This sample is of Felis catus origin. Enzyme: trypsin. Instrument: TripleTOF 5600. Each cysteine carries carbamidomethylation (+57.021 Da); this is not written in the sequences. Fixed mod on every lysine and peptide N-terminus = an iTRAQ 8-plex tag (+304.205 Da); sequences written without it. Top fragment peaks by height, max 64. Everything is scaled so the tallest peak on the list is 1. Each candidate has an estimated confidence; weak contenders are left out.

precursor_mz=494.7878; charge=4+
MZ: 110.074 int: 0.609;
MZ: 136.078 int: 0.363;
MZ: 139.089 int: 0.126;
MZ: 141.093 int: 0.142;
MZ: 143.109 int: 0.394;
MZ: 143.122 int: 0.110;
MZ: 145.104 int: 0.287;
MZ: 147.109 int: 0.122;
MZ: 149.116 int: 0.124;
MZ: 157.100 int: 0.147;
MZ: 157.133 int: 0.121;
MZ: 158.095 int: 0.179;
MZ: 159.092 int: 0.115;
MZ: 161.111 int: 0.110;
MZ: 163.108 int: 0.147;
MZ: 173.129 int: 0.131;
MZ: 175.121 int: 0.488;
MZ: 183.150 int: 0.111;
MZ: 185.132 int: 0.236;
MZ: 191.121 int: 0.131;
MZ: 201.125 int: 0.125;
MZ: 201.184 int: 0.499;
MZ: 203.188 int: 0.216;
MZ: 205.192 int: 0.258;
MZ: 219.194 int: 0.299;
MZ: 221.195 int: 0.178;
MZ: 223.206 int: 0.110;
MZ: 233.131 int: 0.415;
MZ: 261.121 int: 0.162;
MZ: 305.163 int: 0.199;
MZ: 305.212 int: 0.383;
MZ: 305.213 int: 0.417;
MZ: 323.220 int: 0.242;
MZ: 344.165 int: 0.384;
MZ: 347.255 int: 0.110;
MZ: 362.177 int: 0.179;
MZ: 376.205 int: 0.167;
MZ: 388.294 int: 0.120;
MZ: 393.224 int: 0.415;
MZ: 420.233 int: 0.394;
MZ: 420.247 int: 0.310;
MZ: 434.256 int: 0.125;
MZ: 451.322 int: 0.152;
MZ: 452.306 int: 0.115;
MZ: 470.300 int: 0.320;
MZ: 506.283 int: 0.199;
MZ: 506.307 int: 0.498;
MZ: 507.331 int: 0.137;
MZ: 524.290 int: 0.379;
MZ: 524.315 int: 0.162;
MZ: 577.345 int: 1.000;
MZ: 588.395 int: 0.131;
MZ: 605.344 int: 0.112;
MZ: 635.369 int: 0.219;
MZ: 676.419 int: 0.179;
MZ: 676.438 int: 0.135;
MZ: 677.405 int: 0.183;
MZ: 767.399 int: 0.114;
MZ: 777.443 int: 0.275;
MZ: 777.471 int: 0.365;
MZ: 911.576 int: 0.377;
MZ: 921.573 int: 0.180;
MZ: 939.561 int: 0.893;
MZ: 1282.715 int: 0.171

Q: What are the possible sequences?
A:
1) DSKPYTVALAFR (99%)

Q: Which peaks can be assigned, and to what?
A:
136.078	imm(Y)
158.095	y1-NH3
175.121	y1
305.163	y2-NH3
305.212	whole tag
376.205	y3-NH3
393.224	y3
420.233	b1
506.307	y4
577.345	y5
676.419	y6
777.471	y7
911.576	a3
921.573	b3-H2O
939.561	b3
1282.715	b6-H2O

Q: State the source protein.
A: 5-formyltetrahydrofolate cyclo-ligase (SNRNP70, A0ABI7ZH22), residues 455 to 466.

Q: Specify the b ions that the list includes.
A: b1 and b3.

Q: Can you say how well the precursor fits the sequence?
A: Error in ppm: -6.6 (calculated m/z 494.7911).

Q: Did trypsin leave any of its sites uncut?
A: The peptide contains none.